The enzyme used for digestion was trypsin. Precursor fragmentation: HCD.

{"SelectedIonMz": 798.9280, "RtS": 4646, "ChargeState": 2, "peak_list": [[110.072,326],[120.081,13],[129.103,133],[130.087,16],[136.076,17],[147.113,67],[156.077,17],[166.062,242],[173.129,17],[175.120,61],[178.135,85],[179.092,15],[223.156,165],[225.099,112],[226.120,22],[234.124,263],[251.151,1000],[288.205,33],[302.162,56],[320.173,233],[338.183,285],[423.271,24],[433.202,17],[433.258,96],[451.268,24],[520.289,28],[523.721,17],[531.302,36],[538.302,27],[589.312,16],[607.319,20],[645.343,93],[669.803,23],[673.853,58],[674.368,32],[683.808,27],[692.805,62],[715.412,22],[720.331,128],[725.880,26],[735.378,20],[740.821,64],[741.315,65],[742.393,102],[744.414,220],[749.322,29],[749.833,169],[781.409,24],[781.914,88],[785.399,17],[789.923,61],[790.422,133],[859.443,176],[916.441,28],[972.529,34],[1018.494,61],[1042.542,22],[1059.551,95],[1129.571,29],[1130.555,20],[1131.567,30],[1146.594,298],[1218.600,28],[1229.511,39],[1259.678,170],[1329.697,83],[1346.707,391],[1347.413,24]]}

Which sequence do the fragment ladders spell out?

The neutral mass calculated from the precursor m/z 798.9280 and charge 2+ is 1595.841 Da.

In the y series, reading runs from the C-terminus and begins at water plus a proton (19.018):
y1 147.113: +128.095 = K
y? 531.302: +384.189 = residues not identified by this step
y? 645.343: +114.041 = N
y? 744.414: +99.071 = V
y? 859.443: +115.029 = D
y? 972.529: +113.086 = L/I
y? 1059.551: +87.022 = S
y? 1146.594: +87.043 = S
y? 1259.678: +113.084 = L/I
y? 1346.707: +87.029 = S
Subtract the last y ion from the whole peptide (MH+): 250.14 = a gap that fits H + L/I (order open)

b series, N-terminal end first, starting from the mass of a proton (1.007):
b2 251.151: +250.144 = a gap that fits H + L/I (order open)
b3 338.183: +87.032 = S
b4 451.268: +113.085 = L/I
b5 538.302: +87.034 = S

From these steps alone: <250.144>SLSSLDVN<384.189>K. I and L are not distinguished.

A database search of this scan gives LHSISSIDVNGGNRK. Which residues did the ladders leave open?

The gap of 250.144 is LH, calculated 250.143.
The gap of 384.189 is GGNR, calculated 384.187.
The whole peptide comes to 1595.838 Da, against 1595.841 measured.

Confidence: almost certain, 99%
Ion assignments: [(110.072, "imm H"), (129.103, "y1-H2O"), (130.087, "y1-NH3"), (147.113, "y1"), (223.156, "a2"), (225.099, "int. HS"), (251.151, "b2"), (320.173, "b3-H2O"), (338.183, "b3"), (423.271, "a4"), (433.258, "b4-H2O"), (451.268, "b4"), (520.289, "b5-H2O"), (531.302, "y5"), (538.302, "b5"), (607.319, "b6-H2O"), (645.343, "y6"), (673.853, "y13++"), (725.880, "b14++"), (742.393, "y14++"), (744.414, "y7"), (789.923, "precursor-H2O++"), (790.422, "precursor-NH3++"), (859.443, "y8"), (972.529, "y9"), (1042.542, "y10-NH3"), (1059.551, "y10"), (1129.571, "y11-NH3"), (1146.594, "y11"), (1259.678, "y12"), (1329.697, "y13-NH3"), (1346.707, "y13")]